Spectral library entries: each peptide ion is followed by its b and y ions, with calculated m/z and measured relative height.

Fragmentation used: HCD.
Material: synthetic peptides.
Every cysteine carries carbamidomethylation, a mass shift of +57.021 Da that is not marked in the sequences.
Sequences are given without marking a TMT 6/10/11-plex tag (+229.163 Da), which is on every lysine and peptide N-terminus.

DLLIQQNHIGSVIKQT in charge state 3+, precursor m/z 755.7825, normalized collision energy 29
345.197 11 b1
458.281 4 b2
571.365 19 b3
596.338 100 b8^2+
605.382 17 y3
606.369 15 y9^2+
652.880 43 b9^2+
663.391 4 y10^2+
681.391 17 b10^2+
684.449 26 b4
718.466 23 y4
724.907 11 b11^2+
774.441 6 b12^2+
791.449 2 y12^2+
812.508 19 b5
817.534 6 y5
830.983 4 b13^2+
904.567 13 y6
940.567 11 b6
961.588 92 y7
1054.609 34 b7
1074.672 26 y8
1211.731 4 y9

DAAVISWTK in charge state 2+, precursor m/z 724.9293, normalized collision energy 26
345.197 31 b1
376.276 36 y1
416.234 32 b2
477.323 36 y2
487.271 50 b3
586.340 96 b4
663.403 37 y3
699.424 70 b5
750.435 100 y4
786.456 30 b6
863.519 88 y5
962.587 34 y6
1073.583 11 b8
1104.661 41 y8

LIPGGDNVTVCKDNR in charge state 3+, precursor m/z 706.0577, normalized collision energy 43
175.119 15 y1
289.162 65 y2
343.254 100 b1
404.189 3 y3
456.338 48 b2
561.300 1 y7^2+
610.413 2 b4
667.434 2 b5
667.856 4 y9^2+
761.447 1 y4
782.461 8 b6
830.917 5 y13^2+
896.504 5 b7
921.477 3 y5
1020.546 2 y6
1121.594 4 y7